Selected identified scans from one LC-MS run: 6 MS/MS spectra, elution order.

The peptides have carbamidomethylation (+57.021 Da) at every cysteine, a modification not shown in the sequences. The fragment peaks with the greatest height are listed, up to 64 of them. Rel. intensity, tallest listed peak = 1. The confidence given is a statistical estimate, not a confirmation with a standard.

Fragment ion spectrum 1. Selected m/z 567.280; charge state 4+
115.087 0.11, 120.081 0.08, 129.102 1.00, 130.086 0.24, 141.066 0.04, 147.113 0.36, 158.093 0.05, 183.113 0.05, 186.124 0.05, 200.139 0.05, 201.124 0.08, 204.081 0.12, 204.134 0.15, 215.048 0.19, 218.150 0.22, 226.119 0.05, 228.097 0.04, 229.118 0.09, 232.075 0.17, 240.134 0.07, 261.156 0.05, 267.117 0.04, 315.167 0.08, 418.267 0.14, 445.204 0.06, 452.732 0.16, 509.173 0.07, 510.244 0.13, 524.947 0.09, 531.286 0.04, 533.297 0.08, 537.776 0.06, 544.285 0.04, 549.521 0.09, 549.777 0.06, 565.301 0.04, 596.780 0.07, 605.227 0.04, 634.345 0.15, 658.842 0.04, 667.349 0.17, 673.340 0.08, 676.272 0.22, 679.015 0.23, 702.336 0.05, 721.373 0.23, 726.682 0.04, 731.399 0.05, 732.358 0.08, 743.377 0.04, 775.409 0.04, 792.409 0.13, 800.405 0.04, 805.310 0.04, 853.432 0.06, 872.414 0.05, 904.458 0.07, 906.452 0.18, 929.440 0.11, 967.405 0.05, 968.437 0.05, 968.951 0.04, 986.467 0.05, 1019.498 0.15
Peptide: ACSNKDEKGEKINASTDSLAK
Posterior probability: 99%
Source protein: A-kinase anchor protein 4 (AKAP4, Q5JQC9) | Location: 522-542
Peak labels: y1-18 129.102, y1-17 130.086, y1 147.113, KG internal 186.124, y2-18 200.139, y2-17 201.124, a2 204.081, y2 218.150, b2 232.075, EKG internal 315.167, y4 418.267, SNKD internal 445.204, y5 533.297, y20^4+ 549.521, y20^4+ 13C 549.777, y6 634.345, y13-17^2+ 658.842, y13^2+ 667.349, b6 676.272, y19^3+ 679.015, y7 721.373, y14^2+ 731.399, y20^3+ 732.358, y8 792.409, b7 805.310, y16^2+ 853.432, y9 906.452, b18^2+ 968.437

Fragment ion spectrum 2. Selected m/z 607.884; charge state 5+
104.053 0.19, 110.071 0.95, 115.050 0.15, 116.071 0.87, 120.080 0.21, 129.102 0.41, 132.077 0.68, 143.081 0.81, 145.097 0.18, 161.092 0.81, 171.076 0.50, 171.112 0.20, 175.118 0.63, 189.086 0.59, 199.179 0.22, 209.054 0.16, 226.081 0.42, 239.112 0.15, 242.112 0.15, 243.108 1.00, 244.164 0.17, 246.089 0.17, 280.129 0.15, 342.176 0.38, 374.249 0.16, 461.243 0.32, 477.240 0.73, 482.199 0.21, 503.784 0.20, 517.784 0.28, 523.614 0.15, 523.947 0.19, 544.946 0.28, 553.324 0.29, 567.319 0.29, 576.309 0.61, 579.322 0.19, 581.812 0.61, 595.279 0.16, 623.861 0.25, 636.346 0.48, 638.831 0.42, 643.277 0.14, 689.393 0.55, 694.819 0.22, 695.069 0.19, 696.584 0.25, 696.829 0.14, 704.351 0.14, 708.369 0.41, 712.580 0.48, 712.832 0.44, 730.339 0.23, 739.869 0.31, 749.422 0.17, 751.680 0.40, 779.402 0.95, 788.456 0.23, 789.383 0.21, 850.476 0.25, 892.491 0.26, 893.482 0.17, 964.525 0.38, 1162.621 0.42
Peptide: STAGDTHLGGEDFDNRM(+15.99)VSHLAEEFKR
Posterior probability: 90%
Source protein: Heat shock-related 70 kDa protein 2 (HSPA2, P54652) | Location: 224-250
Peak labels: Imm-M 104.053, Imm-H 110.071, Imm-F 120.080, a2 161.092, b2-18 171.076, y1 175.118, b2 189.086, b3-18 242.112, y13^3+ 544.946, y4 579.322, y5 708.369, y19^3+ 751.680, y6 779.402, y20^3+ 789.383, y7 892.491

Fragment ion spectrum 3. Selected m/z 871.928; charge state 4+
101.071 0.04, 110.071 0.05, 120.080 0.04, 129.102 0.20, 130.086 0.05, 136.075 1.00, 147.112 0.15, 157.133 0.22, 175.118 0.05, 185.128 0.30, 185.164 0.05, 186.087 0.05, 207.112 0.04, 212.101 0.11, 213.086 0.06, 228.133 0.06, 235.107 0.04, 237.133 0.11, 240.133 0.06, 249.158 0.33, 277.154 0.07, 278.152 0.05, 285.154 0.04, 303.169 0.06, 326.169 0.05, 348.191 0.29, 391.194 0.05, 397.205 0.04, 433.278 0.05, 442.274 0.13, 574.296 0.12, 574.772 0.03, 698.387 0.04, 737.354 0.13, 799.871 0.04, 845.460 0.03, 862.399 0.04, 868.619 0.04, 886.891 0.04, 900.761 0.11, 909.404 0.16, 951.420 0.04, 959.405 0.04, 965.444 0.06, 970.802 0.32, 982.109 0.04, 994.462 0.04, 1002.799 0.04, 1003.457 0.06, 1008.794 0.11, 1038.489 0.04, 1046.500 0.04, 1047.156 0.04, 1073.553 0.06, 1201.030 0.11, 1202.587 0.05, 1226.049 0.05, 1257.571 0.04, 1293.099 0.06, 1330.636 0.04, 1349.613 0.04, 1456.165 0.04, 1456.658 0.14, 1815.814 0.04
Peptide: LAYINPDLALEEKNKGNECFQKGDYPQAMK
Posterior probability: 90%
Source protein: Stress-induced-phosphoprotein 1 (STIP1, P31948) | Location: 352-381
Peak labels: Imm-Q 101.071, Imm-F 120.080, y1-18 129.102, y1-17 130.086, Imm-Y 136.075, y1 147.112, a2 157.133, b2 185.128, AY-28 internal 207.112, NP internal 212.101, PD internal 213.086, IN internal 228.133, AY internal 235.107, YI-28 internal 249.158, YI internal 277.154, y2 278.152, PDL internal 326.169, b3 348.191, YIN internal 391.194, PDLA internal 397.205, y5 574.296, y10-17^2+ 574.772, y6 737.354, y22^3+ 862.399, y15^2+ 886.891, y8 909.404, y25^3+ 970.802, y26^3+ 1008.794, y27^3+ 1046.500, y20^2+ 1201.030, y21^2+ 1257.571, y22^2+ 1293.099, b25^2+ 1456.165, b25^2+ 13C 1456.658

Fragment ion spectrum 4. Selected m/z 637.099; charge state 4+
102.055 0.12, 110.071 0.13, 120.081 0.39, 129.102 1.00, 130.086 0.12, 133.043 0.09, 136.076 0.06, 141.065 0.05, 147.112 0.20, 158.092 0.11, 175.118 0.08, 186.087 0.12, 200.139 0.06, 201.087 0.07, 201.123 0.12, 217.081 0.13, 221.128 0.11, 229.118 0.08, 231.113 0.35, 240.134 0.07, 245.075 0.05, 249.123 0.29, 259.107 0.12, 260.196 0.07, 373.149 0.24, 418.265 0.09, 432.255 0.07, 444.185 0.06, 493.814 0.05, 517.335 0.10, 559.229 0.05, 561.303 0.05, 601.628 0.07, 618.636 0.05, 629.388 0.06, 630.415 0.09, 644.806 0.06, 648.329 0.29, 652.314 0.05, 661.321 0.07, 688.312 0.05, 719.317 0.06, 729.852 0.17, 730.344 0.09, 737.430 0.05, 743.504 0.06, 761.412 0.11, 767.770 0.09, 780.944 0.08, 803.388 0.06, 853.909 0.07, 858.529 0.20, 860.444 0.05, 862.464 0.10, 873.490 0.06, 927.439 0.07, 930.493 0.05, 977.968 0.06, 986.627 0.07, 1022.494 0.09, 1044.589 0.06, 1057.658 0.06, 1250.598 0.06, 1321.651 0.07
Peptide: DEKGEKINASTDSLAKDLIVSALK
Posterior probability: 99%
Source protein: A-kinase anchor protein 4 (AKAP4, Q5JQC9) | Location: 527-550
Peak labels: Imm-E 102.055, y1-18 129.102, y1-17 130.086, y1 147.112, y4-17^2+ 201.123, a2 217.081, b2 245.075, y2 260.196, y4 418.265, y9^2+ 493.814, y5 517.335, b5 559.229, b17^3+ 601.628, y12^2+ 629.388, y6 630.415, b12^2+ 644.806, b13^2+ 688.312, y14^2+ 737.430, y7 743.504, y22^3+ 767.770, y15^2+ 780.944, y8 858.529, y17^2+ 873.490, y9 986.627, y10 1057.658

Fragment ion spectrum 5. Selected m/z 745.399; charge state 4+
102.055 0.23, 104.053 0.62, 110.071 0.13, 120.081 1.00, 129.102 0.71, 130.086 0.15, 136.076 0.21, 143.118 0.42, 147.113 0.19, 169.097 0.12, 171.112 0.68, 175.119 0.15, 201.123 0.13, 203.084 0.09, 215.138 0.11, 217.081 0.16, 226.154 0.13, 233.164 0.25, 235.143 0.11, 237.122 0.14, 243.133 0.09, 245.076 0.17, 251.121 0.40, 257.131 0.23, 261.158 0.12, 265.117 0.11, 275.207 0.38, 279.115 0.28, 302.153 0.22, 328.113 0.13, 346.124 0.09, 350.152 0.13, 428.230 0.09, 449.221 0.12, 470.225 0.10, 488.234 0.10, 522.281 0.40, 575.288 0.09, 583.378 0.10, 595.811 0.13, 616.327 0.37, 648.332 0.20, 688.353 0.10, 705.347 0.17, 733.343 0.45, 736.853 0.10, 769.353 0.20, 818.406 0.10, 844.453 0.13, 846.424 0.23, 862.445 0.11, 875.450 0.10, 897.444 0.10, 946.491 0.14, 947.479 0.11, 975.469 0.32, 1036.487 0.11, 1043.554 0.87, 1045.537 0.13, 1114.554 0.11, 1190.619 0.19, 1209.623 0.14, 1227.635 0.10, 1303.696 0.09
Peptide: VAMFLTDSNNIKEVLLFPAMKPEDKK
Posterior probability: 90%
Source protein: Lysine--tRNA ligase (KARS1, Q15046) | Location: 554-579
Peak labels: Imm-E 102.055, Imm-M 104.053, Imm-F 120.081, y1-18 129.102, y1-17 130.086, a2 143.118, y1 147.113, PA internal 169.097, b2 171.112, AM internal 203.084, LT internal 215.138, TD internal 217.081, KP internal 226.154, FL-28 internal 233.164, ED internal 245.076, MF-28 internal 251.121, FL internal 261.158, y2 275.207, MF internal 279.115, b3 302.153, AMF internal 350.152, PAMK internal 428.230, b4 449.221, KPED internal 470.225, y9^2+ 522.281, y10^2+ 595.811, y5 616.327, y7 875.450, y8 946.491, y9 1043.554, y10 1190.619, y11 1303.696

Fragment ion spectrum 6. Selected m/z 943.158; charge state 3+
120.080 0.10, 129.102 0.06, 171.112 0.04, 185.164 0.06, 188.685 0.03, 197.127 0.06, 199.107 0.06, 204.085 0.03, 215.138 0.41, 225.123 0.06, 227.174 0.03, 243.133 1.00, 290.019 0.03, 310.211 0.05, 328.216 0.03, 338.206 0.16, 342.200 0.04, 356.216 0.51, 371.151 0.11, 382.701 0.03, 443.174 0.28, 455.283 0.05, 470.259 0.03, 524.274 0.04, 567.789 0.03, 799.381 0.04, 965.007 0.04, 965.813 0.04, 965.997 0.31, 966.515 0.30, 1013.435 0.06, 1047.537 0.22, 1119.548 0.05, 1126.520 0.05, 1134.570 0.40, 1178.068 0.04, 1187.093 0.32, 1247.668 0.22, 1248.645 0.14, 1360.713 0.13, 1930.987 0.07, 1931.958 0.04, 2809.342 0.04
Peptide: ELIVPTEDPSGESLIISPEEFERIK
Posterior probability: 90%
Source protein: Cilia- and flagella-associated protein 45 (CFAP45, Q9UL16) | Location: 89-113
Peak labels: Imm-F 120.080, y1-18 129.102, PT-28 internal 171.112, VP internal 197.127, PT internal 199.107, a2 215.138, b2-18 225.123, LI internal 227.174, b2 243.133, IVP internal 310.211, a3 328.216, b3-18 338.206, b3 356.216, PSGE internal 371.151, PTED internal 443.174, b4 455.283, y8^2+ 524.274, y9^2+ 567.789, y17^2+ 965.997, y8 1047.537, y9 1134.570, y21-18^2+ 1178.068, y21^2+ 1187.093, y10 1247.668, y17 1930.987

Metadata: In terms of species, the sample is from Homo sapiens. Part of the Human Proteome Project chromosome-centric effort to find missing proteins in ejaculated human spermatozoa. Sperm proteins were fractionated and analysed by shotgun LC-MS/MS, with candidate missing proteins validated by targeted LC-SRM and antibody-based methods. Sample details: material: ejaculated spermatozoa. The protease used was trypsin. Fragmentation type: HCD.